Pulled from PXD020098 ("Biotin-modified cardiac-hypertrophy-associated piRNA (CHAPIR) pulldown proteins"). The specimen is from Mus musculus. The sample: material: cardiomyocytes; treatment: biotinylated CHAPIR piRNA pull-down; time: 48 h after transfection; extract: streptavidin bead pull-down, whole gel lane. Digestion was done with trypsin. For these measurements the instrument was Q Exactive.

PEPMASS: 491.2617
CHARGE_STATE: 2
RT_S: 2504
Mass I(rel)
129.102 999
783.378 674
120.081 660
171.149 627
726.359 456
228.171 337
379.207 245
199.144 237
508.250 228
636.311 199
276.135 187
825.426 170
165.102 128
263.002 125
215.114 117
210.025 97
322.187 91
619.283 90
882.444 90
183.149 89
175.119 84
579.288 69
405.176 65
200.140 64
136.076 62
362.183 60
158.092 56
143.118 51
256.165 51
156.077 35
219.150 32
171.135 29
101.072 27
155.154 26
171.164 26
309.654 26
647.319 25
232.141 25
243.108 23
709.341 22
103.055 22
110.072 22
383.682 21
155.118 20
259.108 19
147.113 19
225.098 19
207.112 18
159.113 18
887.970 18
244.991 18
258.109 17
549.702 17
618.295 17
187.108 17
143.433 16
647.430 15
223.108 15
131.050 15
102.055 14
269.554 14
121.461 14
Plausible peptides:
#1 VVFQE[Carbamidomethyl]FR | 0.50
Peak assignments: 175.119 [y1] | 322.187 [y2] | 508.250 [y3] | 636.311 [y4] | 783.378 [y5] | 882.444 [y6] | 199.144 [b2] | 158.092 [y1-NH3] | 618.295 [y4-H2O] | 619.283 [y4-NH3] | 309.654 [y4-H2O++] | 383.682 [y5-NH3++] | 171.149 [a2] | 276.135 [int(FQ)] | 101.072 [Imm-Q] | 120.081 [Imm-F]